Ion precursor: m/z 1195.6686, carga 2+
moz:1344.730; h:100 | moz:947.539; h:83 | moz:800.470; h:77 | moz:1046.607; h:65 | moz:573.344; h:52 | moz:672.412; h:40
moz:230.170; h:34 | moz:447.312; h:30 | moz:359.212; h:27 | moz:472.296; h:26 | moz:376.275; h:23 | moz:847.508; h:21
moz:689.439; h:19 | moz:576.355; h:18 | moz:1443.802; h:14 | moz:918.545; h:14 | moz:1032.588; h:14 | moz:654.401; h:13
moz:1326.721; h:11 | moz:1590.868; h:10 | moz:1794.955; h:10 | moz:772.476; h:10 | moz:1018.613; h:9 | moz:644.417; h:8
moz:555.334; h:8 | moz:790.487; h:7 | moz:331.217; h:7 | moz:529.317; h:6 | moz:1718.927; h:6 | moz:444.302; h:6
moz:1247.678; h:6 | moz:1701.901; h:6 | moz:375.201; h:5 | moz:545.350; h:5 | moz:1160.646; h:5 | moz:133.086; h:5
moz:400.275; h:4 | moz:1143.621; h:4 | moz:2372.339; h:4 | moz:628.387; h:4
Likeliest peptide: (+229.16)-ELTVQFVPSQNAGTLEAK(+229.16) (near certain)
Modified residues: a TMT 6/10/11-plex tag on the N-terminus and a TMT 6/10/11-plex tag on K18 | Mass error: -1.3 ppm | Explained intensity: 96% | Bond coverage: 17 of 17 | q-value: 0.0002
Fragment assignments:
m/z 1344.73: y11
m/z 947.54: b6
m/z 800.47: b5
m/z 1046.61: b7
m/z 573.34: b3
m/z 672.41: b4
m/z 230.17: whole tag
m/z 447.31: y2
m/z 359.21: b1
m/z 472.30: b2
m/z 376.28: y1
m/z 847.51: y6
m/z 689.44: y4
m/z 576.36: y3
m/z 1443.80: y12
m/z 918.55: y7
m/z 1032.59: y8
m/z 654.40: b4-H2O
m/z 1326.72: y11-H2O
m/z 1590.87: y13
m/z 772.48: y5-H2O
m/z 1018.61: a7
m/z 644.42: a4
m/z 555.33: b3-H2O
m/z 790.49: y5
m/z 331.22: a1
m/z 1718.93: y14
m/z 444.30: a2
m/z 1247.68: y10
m/z 1701.90: b14
m/z 375.20: VQF internal
m/z 545.35: a3
m/z 1160.65: y9
m/z 1143.62: y9-NH3

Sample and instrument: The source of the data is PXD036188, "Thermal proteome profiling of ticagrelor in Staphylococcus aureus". Origin (species): Staphylococcus aureus. Recorded for this sample: tmt mix: ticagrelor doses and temperatures (2D thermal proteome profiling). Proteolysis: trypsin. The instrument was Q Exactive.